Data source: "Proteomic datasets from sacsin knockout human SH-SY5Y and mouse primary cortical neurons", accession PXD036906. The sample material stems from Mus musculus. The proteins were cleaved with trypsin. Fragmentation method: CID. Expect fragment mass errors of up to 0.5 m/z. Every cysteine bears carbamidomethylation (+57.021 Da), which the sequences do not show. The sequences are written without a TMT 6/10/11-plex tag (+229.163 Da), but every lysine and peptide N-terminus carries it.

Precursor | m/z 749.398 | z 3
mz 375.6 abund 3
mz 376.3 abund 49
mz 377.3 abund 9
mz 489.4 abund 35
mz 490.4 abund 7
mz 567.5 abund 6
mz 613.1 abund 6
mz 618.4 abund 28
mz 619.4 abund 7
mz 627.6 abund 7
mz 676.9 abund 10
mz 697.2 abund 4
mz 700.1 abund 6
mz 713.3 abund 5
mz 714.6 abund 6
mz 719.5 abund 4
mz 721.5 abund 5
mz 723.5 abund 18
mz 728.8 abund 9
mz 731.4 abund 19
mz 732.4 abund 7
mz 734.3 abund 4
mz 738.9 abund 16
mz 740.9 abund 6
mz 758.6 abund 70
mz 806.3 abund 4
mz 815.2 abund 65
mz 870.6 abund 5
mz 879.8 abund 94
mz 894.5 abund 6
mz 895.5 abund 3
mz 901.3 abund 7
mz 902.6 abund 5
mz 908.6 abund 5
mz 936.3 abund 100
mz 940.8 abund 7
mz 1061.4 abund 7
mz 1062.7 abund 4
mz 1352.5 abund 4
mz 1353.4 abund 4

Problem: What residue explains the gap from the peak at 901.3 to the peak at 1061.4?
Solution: Spacing 160.1 -> cysteine (C) with carbamidomethylation, residue mass 160.0.

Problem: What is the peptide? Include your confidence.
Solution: LEDNSLCYQYLEIK
Chance of being right: 0.99
Could also be: none in contention

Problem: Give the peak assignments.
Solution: y1 = 376.3 | y1 13C = 377.3 | y2 = 489.4 | y2 13C = 490.4 | y3 = 618.4 | y3 13C = 619.4 | b9^2+ = 676.9 | y4-18 = 713.3 | y4 = 731.4 | y4 13C = 732.4 | b10^2+ = 758.6 | b11^2+ = 815.2 | b12^2+ = 879.8 | y5 = 894.5 | y5 13C = 895.5 | b6 = 901.3 | b13^2+ = 936.3 | b7 = 1061.4 | b9 = 1352.5

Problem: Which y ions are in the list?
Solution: y1, y2, y3, y4 and y5.

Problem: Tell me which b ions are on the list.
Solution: b6, b7, b9, b10, b11, b12 and b13.